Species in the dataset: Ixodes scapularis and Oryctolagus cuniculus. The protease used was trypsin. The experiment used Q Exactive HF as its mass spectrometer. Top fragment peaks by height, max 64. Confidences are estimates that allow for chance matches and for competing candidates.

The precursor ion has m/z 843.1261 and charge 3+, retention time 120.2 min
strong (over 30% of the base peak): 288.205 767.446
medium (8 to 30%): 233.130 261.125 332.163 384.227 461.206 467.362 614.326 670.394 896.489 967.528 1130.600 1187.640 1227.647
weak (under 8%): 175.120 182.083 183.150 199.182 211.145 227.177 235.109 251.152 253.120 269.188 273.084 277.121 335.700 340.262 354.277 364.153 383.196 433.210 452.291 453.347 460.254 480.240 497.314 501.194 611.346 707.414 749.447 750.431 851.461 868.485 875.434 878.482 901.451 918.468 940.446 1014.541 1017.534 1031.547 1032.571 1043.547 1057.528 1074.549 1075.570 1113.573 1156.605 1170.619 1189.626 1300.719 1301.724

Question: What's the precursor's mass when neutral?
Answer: Evaluating 3 × (m/z − 1.00728) gives 2526.356 Da.

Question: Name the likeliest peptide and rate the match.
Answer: ILGNVIEEYVGIPYAEPPIGDLR (confidence 0.99)

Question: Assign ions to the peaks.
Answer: 175.12 (y1) | 183.15 (int(IP-CO)) | 199.18 (a2) | 211.15 (int(IP)) | 227.18 (b2) | 233.13 (int(PY-CO)) | 235.11 (int(YA)) | 261.13 (int(PY)) | 288.21 (y2) | 332.16 (int(PYA)) | 335.70 (y6(2+)) | 364.15 (int(YAE)) | 383.20 (int(PIGD)) | 384.23 (y7(2+)) | 460.25 (y4) | 461.21 (int(PYAE)) | 497.31 (b5) | 614.33 (y11(2+)) | 670.39 (y6) | 767.45 (y7) | 851.46 (b8-NH3) | 868.49 (b8) | 878.48 (y8-H2O) | 896.49 (y8) | 967.53 (y9) | 1031.55 (b9) | 1170.62 (b11-NH3) | 1187.64 (b11) | 1227.65 (y11) | 1300.72 (b12) | 1301.72 (b12 13C)

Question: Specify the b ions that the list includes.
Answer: b2, b5, b8, b9, b11 and b12.